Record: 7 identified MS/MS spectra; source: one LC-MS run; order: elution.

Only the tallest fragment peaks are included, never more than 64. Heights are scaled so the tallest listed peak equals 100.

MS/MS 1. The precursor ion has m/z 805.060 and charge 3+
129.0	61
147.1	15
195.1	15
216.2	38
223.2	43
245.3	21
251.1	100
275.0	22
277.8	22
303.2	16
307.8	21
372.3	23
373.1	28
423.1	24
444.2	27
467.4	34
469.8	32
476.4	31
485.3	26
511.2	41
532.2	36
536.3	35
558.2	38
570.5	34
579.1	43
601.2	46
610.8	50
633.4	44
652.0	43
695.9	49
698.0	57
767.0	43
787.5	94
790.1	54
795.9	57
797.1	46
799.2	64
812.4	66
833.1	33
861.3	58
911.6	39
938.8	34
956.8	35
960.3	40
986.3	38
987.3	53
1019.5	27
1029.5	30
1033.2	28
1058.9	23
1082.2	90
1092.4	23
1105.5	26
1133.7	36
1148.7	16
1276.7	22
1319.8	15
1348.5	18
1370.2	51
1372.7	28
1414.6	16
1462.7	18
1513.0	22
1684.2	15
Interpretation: HLSGEVAKEWQEVEEGDKSQK - 98%
Assigned peaks:
129.0	61	y1-H2O+
147.1	15	y1+
195.1	15	?
216.2	38	?
223.2	43	a2+
245.3	21	?
251.1	100	b2+
275.0	22	y2+
277.8	22	?
303.2	16	y5++ or b6-H2O++
307.8	21	?
372.3	23	?
373.1	28	?
423.1	24	?
444.2	27	?
467.4	34	?
469.8	32	?
476.4	31	b9++
485.3	26	?
511.2	41	?
532.2	36	?
536.3	35	?
558.2	38	?
570.5	34	?
579.1	43	?
601.2	46	?
610.8	50	?
633.4	44	b11++
652.0	43	?
695.9	49	?
698.0	57	b12++
767.0	43	?
787.5	94	?
790.1	54	?
795.9	57	?
797.1	46	?
799.2	64	prec-H2O+++
812.4	66	b14++
833.1	33	?
861.3	58	?
911.6	39	?
938.8	34	?
956.8	35	?
960.3	40	?
986.3	38	?
987.3	53	?
1019.5	27	y9+
1029.5	30	?
1033.2	28	?
1058.9	23	?
1082.2	90	y19++
1092.4	23	?
1105.5	26	?
1133.7	36	?
1148.7	16	y10+
1276.7	22	y11+
1319.8	15	?
1348.5	18	?
1370.2	51	?
1372.7	28	?
1414.6	16	?
1462.7	18	y12+
1513.0	22	?
1684.2	15	?

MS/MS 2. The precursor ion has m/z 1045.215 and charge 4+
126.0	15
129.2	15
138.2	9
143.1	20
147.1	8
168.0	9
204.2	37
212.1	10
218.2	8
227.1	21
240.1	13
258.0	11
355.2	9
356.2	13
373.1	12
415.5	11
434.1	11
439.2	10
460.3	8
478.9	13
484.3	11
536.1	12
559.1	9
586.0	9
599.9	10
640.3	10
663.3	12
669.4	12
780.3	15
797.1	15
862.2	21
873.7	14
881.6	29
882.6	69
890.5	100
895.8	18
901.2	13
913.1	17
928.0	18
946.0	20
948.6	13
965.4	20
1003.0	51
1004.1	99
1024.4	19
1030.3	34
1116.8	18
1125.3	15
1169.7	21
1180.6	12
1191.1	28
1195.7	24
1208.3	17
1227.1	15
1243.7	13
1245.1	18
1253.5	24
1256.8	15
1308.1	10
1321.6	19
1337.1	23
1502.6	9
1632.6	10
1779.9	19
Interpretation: AVSDWIDQQEKDSGIEQENPEPEETETTEEGKDSEAK - 90%
Assigned peaks:
126.0	15	?
129.2	15	y1-H2O+
138.2	9	?
143.1	20	a2+
147.1	8	y1+
168.0	9	?
204.2	37	?
212.1	10	?
218.2	8	y2+
227.1	21	?
240.1	13	b3-H2O+
258.0	11	b3+
355.2	9	b4-H2O+
356.2	13	?
373.1	12	b4+
415.5	11	?
434.1	11	y4+
439.2	10	?
460.3	8	?
478.9	13	?
484.3	11	?
536.1	12	?
559.1	9	b5+
586.0	9	?
599.9	10	?
640.3	10	?
663.3	12	?
669.4	12	y18+++
780.3	15	b14++
797.1	15	?
862.2	21	?
873.7	14	?
881.6	29	?
882.6	69	?
890.5	100	y16++
895.8	18	?
901.2	13	?
913.1	17	?
928.0	18	?
946.0	20	?
948.6	13	?
965.4	20	b17++
1003.0	51	y27+++
1004.1	99	?
1024.4	19	?
1030.3	34	b18++
1116.8	18	?
1125.3	15	y20++ or y30-H2O+++
1169.7	21	y31+++
1180.6	12	?
1191.1	28	b21-H2O++
1195.7	24	?
1208.3	17	?
1227.1	15	?
1243.7	13	?
1245.1	18	?
1253.5	24	y22++
1256.8	15	?
1308.1	10	?
1321.6	19	?
1337.1	23	?
1502.6	9	b13+
1632.6	10	y29++
1779.9	19	y16+

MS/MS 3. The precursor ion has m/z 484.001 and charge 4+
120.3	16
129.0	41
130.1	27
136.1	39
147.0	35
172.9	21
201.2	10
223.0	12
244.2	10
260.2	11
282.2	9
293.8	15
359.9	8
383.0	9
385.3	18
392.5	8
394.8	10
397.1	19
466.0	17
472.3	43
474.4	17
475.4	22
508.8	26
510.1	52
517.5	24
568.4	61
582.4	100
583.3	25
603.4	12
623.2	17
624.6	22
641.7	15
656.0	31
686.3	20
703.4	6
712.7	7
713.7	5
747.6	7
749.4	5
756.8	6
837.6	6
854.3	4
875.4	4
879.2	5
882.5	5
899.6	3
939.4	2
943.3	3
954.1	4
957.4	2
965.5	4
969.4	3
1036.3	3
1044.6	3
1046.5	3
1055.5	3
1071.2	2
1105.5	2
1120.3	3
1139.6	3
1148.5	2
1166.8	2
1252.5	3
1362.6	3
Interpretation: RYEGGREVSEFLSYLK - 99%
Protein match: Protein disulfide-isomerase (pdia3.S, Q7ZWU3) | Species: Xenopus laevis
Assigned peaks:
120.3	16	imm(F)
129.0	41	a1+ or y1-H2O+
130.1	27	?
136.1	39	imm(Y)
147.0	35	y1+
172.9	21	?
201.2	10	?
223.0	12	?
244.2	10	?
260.2	11	y2+
282.2	9	b5++
293.8	15	?
359.9	8	b6++
383.0	9	?
385.3	18	?
392.5	8	?
394.8	10	?
397.1	19	?
466.0	17	?
472.3	43	?
474.4	17	b8++
475.4	22	b12+++
508.8	26	b9-H2O++
510.1	52	y4+
517.5	24	b9++
568.4	61	?
582.4	100	b10++
583.3	25	?
603.4	12	?
623.2	17	y5+
624.6	22	?
641.7	15	?
656.0	31	b11++
686.3	20	y11++
703.4	6	b12-H2O++
712.7	7	?
713.7	5	?
747.6	7	?
749.4	5	?
756.8	6	?
837.6	6	b14++
854.3	4	?
875.4	4	?
879.2	5	?
882.5	5	y7-NH3+
899.6	3	y7+
939.4	2	?
943.3	3	?
954.1	4	?
957.4	2	?
965.5	4	?
969.4	3	y8-NH3+
1036.3	3	?
1044.6	3	?
1046.5	3	?
1055.5	3	?
1071.2	2	?
1105.5	2	?
1120.3	3	?
1139.6	3	?
1148.5	2	?
1166.8	2	?
1252.5	3	?
1362.6	3	?

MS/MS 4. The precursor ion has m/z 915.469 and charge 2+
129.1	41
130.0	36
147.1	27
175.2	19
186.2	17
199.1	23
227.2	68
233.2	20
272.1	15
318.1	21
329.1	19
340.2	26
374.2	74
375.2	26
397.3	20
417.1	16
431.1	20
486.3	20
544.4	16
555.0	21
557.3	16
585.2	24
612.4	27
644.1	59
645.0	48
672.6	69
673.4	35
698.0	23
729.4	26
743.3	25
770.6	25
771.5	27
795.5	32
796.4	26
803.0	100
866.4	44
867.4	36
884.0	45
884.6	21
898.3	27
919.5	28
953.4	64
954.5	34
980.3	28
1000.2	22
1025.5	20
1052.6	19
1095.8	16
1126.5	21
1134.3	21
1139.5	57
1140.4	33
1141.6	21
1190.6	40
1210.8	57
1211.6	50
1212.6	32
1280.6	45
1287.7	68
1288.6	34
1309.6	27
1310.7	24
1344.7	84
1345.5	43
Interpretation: ANSFTVASVSAPSWLHR - 90%
Protein match: Vigilin (hdlbp.S, A0A1L8G4G8) | Species: Xenopus laevis
Assigned peaks:
129.1	41	?
130.0	36	?
147.1	27	?
175.2	19	y1+
186.2	17	b2+
199.1	23	?
227.2	68	?
233.2	20	?
272.1	15	?
318.1	21	?
329.1	19	?
340.2	26	?
374.2	74	?
375.2	26	?
397.3	20	?
417.1	16	?
431.1	20	?
486.3	20	?
544.4	16	?
555.0	21	?
557.3	16	?
585.2	24	?
612.4	27	?
644.1	59	?
645.0	48	?
672.6	69	?
673.4	35	?
698.0	23	?
729.4	26	?
743.3	25	?
770.6	25	y14-H2O++
771.5	27	?
795.5	32	y6+
796.4	26	?
803.0	100	?
866.4	44	y7+
867.4	36	?
884.0	45	?
884.6	21	?
898.3	27	?
919.5	28	?
953.4	64	y8+
954.5	34	y8+ 13C
980.3	28	?
1000.2	22	?
1025.5	20	?
1052.6	19	y9+
1095.8	16	?
1126.5	21	?
1134.3	21	?
1139.5	57	y10+
1140.4	33	y10+ 13C
1141.6	21	?
1190.6	40	?
1210.8	57	y11+
1211.6	50	?
1212.6	32	?
1280.6	45	?
1287.7	68	?
1288.6	34	?
1309.6	27	y12+
1310.7	24	y12+ 13C
1344.7	84	?
1345.5	43	?

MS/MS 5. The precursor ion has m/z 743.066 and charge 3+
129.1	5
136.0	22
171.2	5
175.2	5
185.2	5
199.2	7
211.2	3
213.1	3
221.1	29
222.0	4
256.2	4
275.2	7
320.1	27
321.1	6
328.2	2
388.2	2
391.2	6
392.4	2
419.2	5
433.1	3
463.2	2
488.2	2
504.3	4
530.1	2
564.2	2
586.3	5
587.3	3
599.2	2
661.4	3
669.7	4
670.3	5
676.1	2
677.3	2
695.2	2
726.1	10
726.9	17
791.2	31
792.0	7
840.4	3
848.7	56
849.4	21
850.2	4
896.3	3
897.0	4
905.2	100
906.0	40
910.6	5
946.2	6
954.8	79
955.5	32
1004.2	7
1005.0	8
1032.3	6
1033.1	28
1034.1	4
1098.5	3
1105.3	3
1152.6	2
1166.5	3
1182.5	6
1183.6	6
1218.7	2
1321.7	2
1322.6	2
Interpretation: YGVVLDEIRPNANAELQAVR - 99%
Protein match: Coatomer subunit epsilon (cope.L, A0A1L8HXP4) | Species: Xenopus laevis
Assigned peaks:
129.1	5	?
136.0	22	imm(Y)
171.2	5	?
175.2	5	y1+
185.2	5	?
199.2	7	?
211.2	3	?
213.1	3	?
221.1	29	b2+
222.0	4	?
256.2	4	y2-H2O+
275.2	7	?
320.1	27	b3+
321.1	6	?
328.2	2	y3-NH3+
388.2	2	?
391.2	6	?
392.4	2	?
419.2	5	b4+
433.1	3	?
463.2	2	?
488.2	2	?
504.3	4	?
530.1	2	?
564.2	2	?
586.3	5	y5+
587.3	3	?
599.2	2	?
661.4	3	?
669.7	4	?
670.3	5	?
676.1	2	?
677.3	2	?
695.2	2	?
726.1	10	y13++
726.9	17	?
791.2	31	y14++
792.0	7	?
840.4	3	?
848.7	56	y15++
849.4	21	?
850.2	4	?
896.3	3	?
897.0	4	?
905.2	100	y16++
906.0	40	?
910.6	5	?
946.2	6	?
954.8	79	y17++
955.5	32	?
1004.2	7	y18++
1005.0	8	?
1032.3	6	?
1033.1	28	?
1034.1	4	?
1098.5	3	?
1105.3	3	?
1152.6	2	?
1166.5	3	?
1182.5	6	y11+
1183.6	6	y11+ 13C
1218.7	2	?
1321.7	2	?
1322.6	2	?

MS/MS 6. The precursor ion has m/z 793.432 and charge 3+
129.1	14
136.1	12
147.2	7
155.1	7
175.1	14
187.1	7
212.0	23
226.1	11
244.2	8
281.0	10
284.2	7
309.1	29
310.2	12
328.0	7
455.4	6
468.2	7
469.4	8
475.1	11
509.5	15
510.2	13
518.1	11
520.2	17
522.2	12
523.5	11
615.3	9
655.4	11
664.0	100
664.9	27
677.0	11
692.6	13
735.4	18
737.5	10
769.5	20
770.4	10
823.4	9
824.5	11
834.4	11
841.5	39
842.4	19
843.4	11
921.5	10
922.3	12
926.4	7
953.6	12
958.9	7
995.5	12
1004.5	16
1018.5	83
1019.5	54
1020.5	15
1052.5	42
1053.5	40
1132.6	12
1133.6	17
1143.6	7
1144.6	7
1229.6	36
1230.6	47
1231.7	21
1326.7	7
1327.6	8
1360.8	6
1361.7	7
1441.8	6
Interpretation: KPQTVSSLPGGPPNPSVNVFSIR - 99%
Protein match: Protein transport protein sec16 (sec16a.L, A0A8J0TIW6) | Species: Xenopus laevis
Assigned peaks:
129.1	14	?
136.1	12	?
147.2	7	?
155.1	7	?
175.1	14	y1+
187.1	7	?
212.0	23	?
226.1	11	b2+
244.2	8	?
281.0	10	?
284.2	7	?
309.1	29	?
310.2	12	?
328.0	7	?
455.4	6	b4+
468.2	7	?
469.4	8	?
475.1	11	?
509.5	15	?
510.2	13	?
518.1	11	?
520.2	17	?
522.2	12	y4+
523.5	11	?
615.3	9	?
655.4	11	?
664.0	100	y12++
664.9	27	?
677.0	11	?
692.6	13	y13++
735.4	18	y6+
737.5	10	?
769.5	20	y15++
770.4	10	?
823.4	9	b8-H2O+
824.5	11	b8-NH3+
834.4	11	y7+
841.5	39	b8+
842.4	19	b8+ 13C
843.4	11	?
921.5	10	y8+
922.3	12	?
926.4	7	?
953.6	12	y19-H2O++
958.9	7	?
995.5	12	b10+
1004.5	16	y20-NH3++ or y20-H2O++
1018.5	83	y9+
1019.5	54	y9+ 13C
1020.5	15	?
1052.5	42	b11+
1053.5	40	?
1132.6	12	y10+
1133.6	17	?
1143.6	7	?
1144.6	7	?
1229.6	36	y11+
1230.6	47	?
1231.7	21	?
1326.7	7	y12+
1327.6	8	?
1360.8	6	b14+
1361.7	7	?
1441.8	6	?

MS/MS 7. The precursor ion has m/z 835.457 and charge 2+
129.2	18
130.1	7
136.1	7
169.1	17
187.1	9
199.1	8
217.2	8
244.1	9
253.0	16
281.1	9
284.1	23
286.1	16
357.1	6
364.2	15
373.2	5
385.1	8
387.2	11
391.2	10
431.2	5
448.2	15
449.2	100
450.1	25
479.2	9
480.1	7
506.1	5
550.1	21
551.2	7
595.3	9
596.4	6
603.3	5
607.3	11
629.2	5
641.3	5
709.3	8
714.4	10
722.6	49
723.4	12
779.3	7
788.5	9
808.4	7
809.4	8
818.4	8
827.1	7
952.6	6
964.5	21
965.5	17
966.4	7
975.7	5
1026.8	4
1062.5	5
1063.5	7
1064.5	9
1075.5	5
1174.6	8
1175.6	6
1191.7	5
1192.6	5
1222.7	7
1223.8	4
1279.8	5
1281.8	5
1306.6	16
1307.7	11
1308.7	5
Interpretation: LLHDQVGVVNFGPFK - 99%
Assigned peaks:
129.2	18	?
130.1	7	?
136.1	7	?
169.1	17	?
187.1	9	?
199.1	8	a2+
217.2	8	?
244.1	9	?
253.0	16	?
281.1	9	?
284.1	23	?
286.1	16	?
357.1	6	?
364.2	15	b3+
373.2	5	y3-H2O+
385.1	8	?
387.2	11	?
391.2	10	y3+
431.2	5	y4-NH3+
448.2	15	y4+
449.2	100	?
450.1	25	?
479.2	9	b4+
480.1	7	?
506.1	5	?
550.1	21	?
551.2	7	?
595.3	9	y5+
596.4	6	?
603.3	5	?
607.3	11	b5+
629.2	5	?
641.3	5	?
709.3	8	y6+
714.4	10	?
722.6	49	y13++
723.4	12	?
779.3	7	?
788.5	9	?
808.4	7	y7+
809.4	8	?
818.4	8	?
827.1	7	?
952.6	6	?
964.5	21	y9+
965.5	17	?
966.4	7	?
975.7	5	?
1026.8	4	?
1062.5	5	?
1063.5	7	y10+
1064.5	9	?
1075.5	5	b10+
1174.6	8	y11-NH3+
1175.6	6	y11-NH3+ 13C
1191.7	5	y11+
1192.6	5	?
1222.7	7	b11+
1223.8	4	b11+ 13C
1279.8	5	?
1281.8	5	?
1306.6	16	y12+
1307.7	11	y12+ 13C
1308.7	5	?

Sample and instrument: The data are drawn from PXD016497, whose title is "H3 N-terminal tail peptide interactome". Biological source: Xenopus laevis. Recorded for this sample: material: egg extract; extract: biotinylated H3.3 N-terminal tail peptide pull-down, streptavidin beads. For digestion, trypsin was used. Instrument: Orbitrap Fusion, HCD. The fragment scans are low resolution (about ±0.5 m/z).